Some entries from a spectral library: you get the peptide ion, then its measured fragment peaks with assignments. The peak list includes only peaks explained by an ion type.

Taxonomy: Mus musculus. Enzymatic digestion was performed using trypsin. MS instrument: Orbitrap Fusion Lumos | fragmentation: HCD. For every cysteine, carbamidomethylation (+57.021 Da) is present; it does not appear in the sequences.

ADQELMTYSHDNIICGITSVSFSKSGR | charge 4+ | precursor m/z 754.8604
1055.546:100% <y_10+>
768.401:71% <y_7+>
954.498:50% <y_9+>
681.366:31% <y_6+>
1225.644:30% <y_12+>
528.277:28% <y_10++>
867.463:28% <y_8+>
1385.678:27% <y_13+>
187.071:24% <b_2+>
444.171:23% <b_4+>
534.303:23% <y_5+>
693.347:22% <y_13++>
613.329:19% <y_12++>
315.131:17% <b_3+>
218.059:17% <internal CG>
319.173:16% <y_3+>
244.092:16% <internal DQ>
1075.488:15% <b_19++>
258.109:14% <internal QE>
331.144:14% <internal ICG>
384.704:13% <y_7++>
175.119:13% <y_1+>
477.756:12% <y_9++>
371.195:11% <internal QEL>
749.893:11% <y_14++>
820.725:10% <y_22+++>
689.009:10% <y_19+++>
1039.460:9% <b_9+>
341.191:9% <y_6++>
159.076:9% <a_2+>
557.259:8% <b_5+>
Certainty: secure, 99%

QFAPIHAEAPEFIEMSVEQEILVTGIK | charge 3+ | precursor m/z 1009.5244
418.266:100% <y_4+>
1129.642:93% <y_10+>
948.458:84% <b_9-NH3+>
965.483:67% <b_9+>
1174.553:65% <b_11-NH3+>
517.335:57% <y_5+>
630.419:56% <y_6+>
1338.643:52% <b_12+>
1315.744:49% <y_12+>
1000.604:47% <y_9+>
1321.624:46% <b_12-NH3+>
877.427:45% <b_8-NH3+>
743.502:41% <y_7+>
1191.577:41% <b_11+>
619.320:41% <internal PIHAEA>
374.172:40% <internal PEF>
227.102:38% <internal PE>
669.826:37% <b_12++>
1228.708:35% <y_11+>
596.295:34% <b_11++>
872.547:32% <y_8+>
317.218:29% <y_3+>
587.288:26% <b_11-H2O++>
947.465:24% <b_9-H2O+>
661.321:23% <b_12-NH3++>
1446.778:21% <y_13+>
677.341:21% <b_6-NH3+>
983.569:20% <y_9-NH3+>
347.172:20% <b_3+>
258.110:20% <internal EQ>
243.134:20% <internal IE>
748.377:19% <b_7-NH3+>
660.822:18% <b_12-H2O++>
894.448:18% <b_8+>
276.134:18% <b_2+>
1451.729:17% <b_13+>
240.097:17% <internal EQ-H2O>
782.381:17% <b_14-NH3++>
248.139:16% <a_2+>
1563.757:16% <b_14-NH3+>
387.152:15% <internal EQE>
694.362:15% <b_6+>
616.299:14% <internal PEFIE>
369.139:14% <internal EQE-H2O>
548.282:14% <internal PIHAE>
1112.615:13% <y_10-NH3+>
1320.636:13% <b_12-H2O+>
1111.628:13% <y_10-H2O+>
726.367:13% <b_13++>
Certainty: secure, 99%